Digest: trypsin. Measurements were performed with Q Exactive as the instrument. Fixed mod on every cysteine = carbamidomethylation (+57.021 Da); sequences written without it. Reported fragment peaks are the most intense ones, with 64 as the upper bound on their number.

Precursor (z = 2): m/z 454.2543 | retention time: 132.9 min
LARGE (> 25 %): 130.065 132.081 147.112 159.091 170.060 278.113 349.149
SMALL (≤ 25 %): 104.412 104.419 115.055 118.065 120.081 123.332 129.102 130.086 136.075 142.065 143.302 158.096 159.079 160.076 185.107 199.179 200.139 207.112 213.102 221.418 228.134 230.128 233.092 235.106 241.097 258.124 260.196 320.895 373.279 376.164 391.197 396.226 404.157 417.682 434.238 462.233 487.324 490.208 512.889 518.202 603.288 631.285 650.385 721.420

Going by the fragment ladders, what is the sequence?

Precursor m/z = 454.2543, charge = 2+, neutral mass = 906.494 Da.

We read the y series from the C-terminus, starting from water plus a proton (19.018):
y1 147.112: +128.094 = K
y2 260.196: +113.084 = L/I
y3 373.279: +113.083 = L/I
y4 487.324: +114.045 = N
y5 650.385: +163.061 = Y
y6 721.420: +71.035 = A
Remaining mass between the last y ion and MH+: 186.08 = W

Peptide match WAYNIIK; calc. mass 906.496 Da. Note that the steps do not separate L from I.

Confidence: high, 99%
Assignments: y1 = 147.11, y2 = 260.20, y3 = 373.28, y4 = 487.32, y5 = 650.39, y6 = 721.42, b2 = 258.12, y1-H2O = 129.10, y1-NH3 = 130.09, b4-NH3 = 518.20, b5-NH3 = 631.29, a2 = 230.13, int(AYN) = 349.15, int(YNI) = 391.20, int(AYNI) = 462.23, imm Y = 136.08, imm W = 159.09